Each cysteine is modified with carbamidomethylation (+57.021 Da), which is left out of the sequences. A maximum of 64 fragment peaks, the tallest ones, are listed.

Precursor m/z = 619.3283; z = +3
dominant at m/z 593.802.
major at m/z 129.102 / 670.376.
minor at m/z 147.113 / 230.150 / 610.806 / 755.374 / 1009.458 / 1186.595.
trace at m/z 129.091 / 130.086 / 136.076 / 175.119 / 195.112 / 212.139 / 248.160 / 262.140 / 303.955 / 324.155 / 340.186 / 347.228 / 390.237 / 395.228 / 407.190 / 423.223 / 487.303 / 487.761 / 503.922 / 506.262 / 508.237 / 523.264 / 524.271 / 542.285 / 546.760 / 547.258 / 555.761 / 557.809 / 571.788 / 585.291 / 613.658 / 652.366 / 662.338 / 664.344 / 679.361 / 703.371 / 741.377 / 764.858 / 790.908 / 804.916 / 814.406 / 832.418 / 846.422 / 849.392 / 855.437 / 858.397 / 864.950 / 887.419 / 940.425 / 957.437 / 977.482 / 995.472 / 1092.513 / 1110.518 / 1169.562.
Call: TKYDRPGRPDPPEVTK 99%
PTMs: none
Chemical formula: C81H130N24O26
Theoretical neutral mass: 1854.9588 Da
Precursor mass error: +2.3 ppm
Cleavages seen: 8 of 15
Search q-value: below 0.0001
Protein: Titin (Ttn, A2ASS6)
Location: 20180-20195
Species: Mus musculus
Observed mass: 1854.963 Da
Residues the ladder does not order: T1-K2, Y3-D4, P6-R8, P9-D10, P11-E13
What each peak is:
- y1-H2O, 129.102
- y1-NH3, 130.086
- Imm-Y, 136.076
- y1, 147.113
- int. PP, 195.112
- b2-H2O, 212.139
- b2, 230.150
- y2, 248.160
- int. PPE, 324.155
- y3, 347.228
- int. KYD, 407.190
- int. PPEV, 423.223
- b8(2+), 487.761
- b4, 508.237
- int. PGRPD, 523.264
- int. PPEVT, 524.271
- b10-NH3(2+), 585.291
- b10(2+), 593.802
- y6-H2O, 652.366
- b5, 664.344
- y6, 670.376
- b13(2+), 755.374
- b14(2+), 804.916
- b15-H2O(2+), 846.422
- b15(2+), 855.437
- b10-NH3, 1169.562
- b10, 1186.595

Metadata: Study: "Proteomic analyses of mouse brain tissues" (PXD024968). The origin of the sample is Mus musculus. Peptides were produced with trypsin as the protease. Instrument: Q Exactive HF (fragmentation by HCD).